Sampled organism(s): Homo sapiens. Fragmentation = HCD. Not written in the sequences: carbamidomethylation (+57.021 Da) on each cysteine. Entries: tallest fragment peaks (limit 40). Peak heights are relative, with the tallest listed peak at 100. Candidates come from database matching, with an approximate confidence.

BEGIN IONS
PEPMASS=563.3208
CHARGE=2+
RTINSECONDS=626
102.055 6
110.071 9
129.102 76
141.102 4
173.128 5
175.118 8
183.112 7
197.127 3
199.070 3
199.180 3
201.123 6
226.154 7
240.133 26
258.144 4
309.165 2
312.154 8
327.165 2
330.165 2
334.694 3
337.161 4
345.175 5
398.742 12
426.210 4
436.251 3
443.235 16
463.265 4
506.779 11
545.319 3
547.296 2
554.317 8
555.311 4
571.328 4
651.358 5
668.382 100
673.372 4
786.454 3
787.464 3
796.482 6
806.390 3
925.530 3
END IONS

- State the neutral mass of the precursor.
  First m/z − 1.00728, then × 2: 1124.627 Da.

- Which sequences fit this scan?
  1. LSEKPKPNGR, 99%

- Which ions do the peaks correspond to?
  y1 +R (175.118), y4 +PNG (443.235), y5 +K (571.328), y6 +P (668.382), y6^2+ (334.694), y7 +K (796.482), y7^2+ (398.742), y8^2+ +E (463.265), y9^2+ +S (506.779), b2 +LS (201.123), b3 +E (330.165), b5 +KP (555.311), y4-NH3 (426.210), y6-NH3 (651.358), b2-H2O (183.112), b3-H2O (312.154), a2 (173.128), parent-H2O^2+ (554.317), KP internal (226.154), EK-H2O internal (240.133), EK internal (258.144), SEK-H2O internal (327.165), SEK internal (345.175), E immonium (102.055)

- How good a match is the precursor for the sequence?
  Taking 563.3224 as the calculated m/z, the error equals -2.8 ppm.